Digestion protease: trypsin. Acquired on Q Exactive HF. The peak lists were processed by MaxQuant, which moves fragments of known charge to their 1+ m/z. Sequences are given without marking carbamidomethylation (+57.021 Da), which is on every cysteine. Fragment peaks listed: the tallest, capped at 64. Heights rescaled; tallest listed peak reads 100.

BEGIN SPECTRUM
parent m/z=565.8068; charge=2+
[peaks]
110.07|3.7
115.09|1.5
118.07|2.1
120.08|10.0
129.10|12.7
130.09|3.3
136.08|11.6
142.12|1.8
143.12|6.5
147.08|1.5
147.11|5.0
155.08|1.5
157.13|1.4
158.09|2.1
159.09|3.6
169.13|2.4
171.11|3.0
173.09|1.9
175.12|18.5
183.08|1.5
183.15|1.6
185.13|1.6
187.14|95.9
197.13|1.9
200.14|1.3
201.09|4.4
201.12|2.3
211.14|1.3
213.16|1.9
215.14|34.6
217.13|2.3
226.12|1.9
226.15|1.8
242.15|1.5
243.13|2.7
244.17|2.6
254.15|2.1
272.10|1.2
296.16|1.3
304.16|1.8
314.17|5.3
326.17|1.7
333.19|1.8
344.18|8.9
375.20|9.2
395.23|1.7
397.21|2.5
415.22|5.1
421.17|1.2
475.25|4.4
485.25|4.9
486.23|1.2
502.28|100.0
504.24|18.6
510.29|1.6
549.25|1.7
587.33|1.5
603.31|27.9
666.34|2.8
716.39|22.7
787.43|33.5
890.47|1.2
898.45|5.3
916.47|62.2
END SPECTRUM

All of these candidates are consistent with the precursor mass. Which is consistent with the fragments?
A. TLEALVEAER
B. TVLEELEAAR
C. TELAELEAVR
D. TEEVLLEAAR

Candidate A, TLEALVEAER.

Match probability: 99%
Assigned peaks:
157.13  int AL-28
158.09  y1-17
173.09  int EA-28
175.12  y1
183.08  int EA-18
185.13  int AL
187.14  a2
197.13  b2-18
201.09  int EA
213.16  int LV
215.14  b2
243.13  int LE
296.16  int LEA-18
304.16  y2
314.17  int LEA
326.17  b3-18
344.18  b3
375.20  y3
397.21  b4-18
415.22  b4
486.23  y4-18
504.24  y4
510.29  b5-18
603.31  y5
716.39  y6
787.43  y7
916.47  y8